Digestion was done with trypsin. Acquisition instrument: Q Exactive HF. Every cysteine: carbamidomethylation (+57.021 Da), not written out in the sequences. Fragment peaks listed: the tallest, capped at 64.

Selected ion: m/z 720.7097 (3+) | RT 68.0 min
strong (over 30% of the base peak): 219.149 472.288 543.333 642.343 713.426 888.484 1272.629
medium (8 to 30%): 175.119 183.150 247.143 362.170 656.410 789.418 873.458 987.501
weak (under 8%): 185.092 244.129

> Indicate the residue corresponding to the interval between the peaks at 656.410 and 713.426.
gap=57.016; residue=glycine (G); residue mass=57.021

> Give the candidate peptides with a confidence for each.
FVDADKLVPSTNCGLAPLSR
Confidence: 99%

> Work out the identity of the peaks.
175.119 is y1, 472.288 is y4, 543.333 is y5, 656.410 is y6, 713.426 is y7, 873.458 is y8, 987.501 is y9, 1272.629 is y12, 247.143 is b2, 362.170 is b3, 789.418 is b7, 888.484 is b8, 219.149 is a2, 185.092 is internal PS, 244.129 is internal DK

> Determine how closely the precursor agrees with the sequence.
Calculation gives m/z 720.7088, hence an error of +1.3 ppm.

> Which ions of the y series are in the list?
y1, y4, y5, y6, y7, y8, y9 and y12.